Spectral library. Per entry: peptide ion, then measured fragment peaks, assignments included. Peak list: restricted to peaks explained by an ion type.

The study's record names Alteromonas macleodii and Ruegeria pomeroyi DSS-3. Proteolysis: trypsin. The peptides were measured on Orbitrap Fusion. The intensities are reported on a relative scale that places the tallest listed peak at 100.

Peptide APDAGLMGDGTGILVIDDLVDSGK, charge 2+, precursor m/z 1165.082
	169.097   14 [b2]
	204.134   28 [y2]
	213.087   49 [internal-PD]
	242.149   21 [internal-AGL]
	244.092   10 [internal-DAG]
	284.124   100 [b3]
	291.166   89 [y3]
	327.165   14 [a4]
	341.145   35 [internal-PDAG]
	344.145   25 [internal-IDD]
	355.160   31 [b4]
	384.188   18 [a5]
	388.183   11 [y4-H2O]
	406.192   99 [y4]
	412.182   39 [b5]
	443.216   16 [internal-VIDD]
	454.229   36 [internal-PDAGL]
	497.272   94 [a6]
	505.261   49 [y5]
	507.258   14 [b6-H2O]
	525.267   72 [b6]
	585.267   20 [internal-PDAGLM]
	618.346   47 [y6]
	628.313   19 [a7]
	656.302   34 [b7]
	733.370   55 [y7]
	828.356   32 [b9]
	848.398   71 [y8]
	961.483   97 [y9]
	1043.444   11 [b12]
	1060.549   54 [y10]
	1138.517   12 [b13-H2O]
	1173.633   76 [y11]
	1269.618   14 [b14]
	1286.720   15 [y12]
	1343.739   46 [y13]
	1368.679   11 [b15]
	1444.779   11 [y14]
	1463.761   12 [b16-H2O]
	1501.803   57 [y15]
	1616.840   19 [y16]
	1673.857   72 [y17]
	1674.860   89 [y17 isotope]
	1804.895   50 [y18]
	1805.903   62 [y18 isotope]
	1975.009   11 [y20]
Assignment confidence: firm, 99%

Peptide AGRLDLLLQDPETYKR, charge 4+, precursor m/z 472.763
	175.119   31 [y1]
	199.107   17 [internal-PE-CO]
	216.098   7 [internal-QD-CO]
	227.102   39 [internal-PE]
	242.150   19 [internal-LQ]
	244.092   18 [internal-QD]
	285.166   7 [b3]
	303.214   7 [y2]
	357.177   11 [internal-LQD]
	388.208   8 [y6-H2O 2+]
	397.213   73 [y6 2+]
	442.241   7 [internal-GRLD]
	454.727   10 [y7 2+]
	466.278   12 [y3]
	509.751   20 [y8-H2O 2+]
	510.246   37 [y8-NH3 2+]
	513.278   100 [b5]
	518.757   7 [y8 2+]
	567.325   32 [y4]
	575.298   9 [y9 2+]
	598.368   8 [a6]
	626.361   88 [b6]
	696.366   18 [y5]
	711.451   18 [a7]
	739.445   58 [b7]
	793.419   100 [y6]
	908.445   26 [y7]
Assignment confidence: firm, 99%

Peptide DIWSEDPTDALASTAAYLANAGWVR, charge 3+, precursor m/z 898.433
	159.091   100 [imm W]
	175.119   18 [y1]
	185.128   5 [internal-AL]
	201.123   41 [a2]
	229.118   19 [b2]
	235.108   2 [internal-AY]
	249.159   4 [internal-YL-CO]
	256.107   4 [internal-WS-H2O]
	256.165   5 [internal-ALA]
	274.119   9 [internal-WS]
	274.186   18 [y2]
	277.154   4 [internal-YL]
	296.124   2 [internal-DPT-H2O]
	314.134   12 [internal-DPT]
	415.197   19 [b3]
	460.266   14 [y3]
	484.215   6 [b4-H2O]
	498.257   9 [internal-PTDAL]
	502.228   8 [b4]
	517.288   20 [y4]
	518.187   13 [internal-WSED]
	588.326   12 [y5]
	685.335   7 [y6-NH3]
	702.366   35 [y6]
	746.297   5 [b6]
	773.404   66 [y7]
	886.486   38 [y8]
	1049.549   39 [y9]
	1112.457   4 [b10-H2O]
	1120.587   36 [y10]
	1130.457   8 [b10]
	1191.615   14 [y11]
	1292.662   10 [y12]
	1379.706   15 [y13]
	1450.738   12 [y14]
Assignment confidence: firm, 99%

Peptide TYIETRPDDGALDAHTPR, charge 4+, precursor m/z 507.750
	175.119   11 [y1]
	201.123   8 [internal-LD-CO]
	209.104   6 [internal-AH]
	229.118   5 [internal-LD]
	237.123   100 [a2]
	246.638   7 [y4-H2O 2+]
	249.160   68 [internal-YI-CO]
	255.643   11 [y4 2+]
	265.118   16 [b2]
	272.172   13 [y2]
	277.155   26 [internal-YI]
	282.156   7 [y5-H2O 2+]
	291.162   10 [y5 2+]
	300.157   5 [internal-ALD]
	348.676   5 [y6 2+]
	373.219   17 [y3]
	405.217   5 [y7 2+]
	510.279   16 [y4]
	550.932   7 [y15 3+]
	581.318   19 [y5]
	588.627   11 [y16 3+]
	696.343   27 [y6]
	761.372   6 [y14 2+]
	809.427   6 [y7]
	825.894   9 [y15 2+]
	863.441   7 [y8-NH3]
	955.447   16 [y17-NH3 2+]
Assignment confidence: firm, 99%